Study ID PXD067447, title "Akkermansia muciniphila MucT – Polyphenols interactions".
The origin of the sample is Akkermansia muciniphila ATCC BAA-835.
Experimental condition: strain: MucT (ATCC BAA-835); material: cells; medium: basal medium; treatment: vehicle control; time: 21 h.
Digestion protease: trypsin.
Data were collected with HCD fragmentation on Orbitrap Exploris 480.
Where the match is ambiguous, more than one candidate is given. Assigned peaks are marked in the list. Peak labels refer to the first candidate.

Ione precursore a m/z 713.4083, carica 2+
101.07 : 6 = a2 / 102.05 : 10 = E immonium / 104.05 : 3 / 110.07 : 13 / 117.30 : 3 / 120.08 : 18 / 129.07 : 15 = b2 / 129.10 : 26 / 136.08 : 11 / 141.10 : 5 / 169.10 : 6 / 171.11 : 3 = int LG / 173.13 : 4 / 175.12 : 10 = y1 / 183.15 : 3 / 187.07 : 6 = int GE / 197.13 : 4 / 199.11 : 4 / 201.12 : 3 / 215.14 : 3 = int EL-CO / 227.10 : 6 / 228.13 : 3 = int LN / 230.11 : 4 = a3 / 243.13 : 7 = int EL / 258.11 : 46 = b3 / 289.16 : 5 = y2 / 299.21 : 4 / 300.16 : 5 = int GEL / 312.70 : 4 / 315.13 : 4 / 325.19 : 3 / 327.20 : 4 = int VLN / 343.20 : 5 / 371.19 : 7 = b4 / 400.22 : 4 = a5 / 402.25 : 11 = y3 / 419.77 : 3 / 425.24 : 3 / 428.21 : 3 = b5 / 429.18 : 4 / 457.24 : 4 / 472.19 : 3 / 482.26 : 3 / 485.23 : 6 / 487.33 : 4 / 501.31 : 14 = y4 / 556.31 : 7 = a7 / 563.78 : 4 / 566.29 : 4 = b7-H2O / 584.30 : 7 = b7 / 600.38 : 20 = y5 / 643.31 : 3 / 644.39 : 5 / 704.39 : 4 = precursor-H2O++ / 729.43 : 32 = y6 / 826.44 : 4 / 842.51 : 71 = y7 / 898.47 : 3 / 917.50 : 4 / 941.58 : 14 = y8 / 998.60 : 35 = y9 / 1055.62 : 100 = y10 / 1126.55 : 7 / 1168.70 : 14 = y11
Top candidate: AGELGGVLEVVLNR
Assignment confidence: very high, 99%
PTMs: none
Precursor error: +2.3 ppm
Intensity explained: 72%
Protein's organism: Akkermansia muciniphila
Measured neutral mass: 1424.802 Da
Stretches of unproven order: A1-G2